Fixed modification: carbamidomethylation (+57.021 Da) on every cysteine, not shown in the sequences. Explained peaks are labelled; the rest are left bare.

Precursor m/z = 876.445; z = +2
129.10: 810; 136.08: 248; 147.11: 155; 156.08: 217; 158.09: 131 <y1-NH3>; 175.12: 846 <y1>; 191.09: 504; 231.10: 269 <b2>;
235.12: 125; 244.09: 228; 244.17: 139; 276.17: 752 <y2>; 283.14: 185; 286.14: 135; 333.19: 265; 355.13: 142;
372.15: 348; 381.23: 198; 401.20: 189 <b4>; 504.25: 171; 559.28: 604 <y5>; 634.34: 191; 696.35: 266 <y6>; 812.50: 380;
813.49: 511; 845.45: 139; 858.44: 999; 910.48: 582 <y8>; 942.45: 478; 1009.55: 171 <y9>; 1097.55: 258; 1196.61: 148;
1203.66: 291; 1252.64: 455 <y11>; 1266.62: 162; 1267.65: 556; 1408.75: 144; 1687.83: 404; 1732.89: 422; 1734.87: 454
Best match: TELGVDQVTIHPADTR, high, 90%
Mods: none; Protein's organism: Streptomyces rimosus; Order not fixed by the main ion series: T1-E2, L3-G4, D6-Q7, T9-I10, P12-D14

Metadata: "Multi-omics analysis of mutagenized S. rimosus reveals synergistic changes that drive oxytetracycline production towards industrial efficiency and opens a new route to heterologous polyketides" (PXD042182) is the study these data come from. Derived from Streptomyces rimosus subsp. rimosus. Experimental condition: material: cells. Proteolysis was carried out with trypsin. Measured on Q Exactive HF. Fragments with a clear isotope pattern were recalculated as singly charged ions.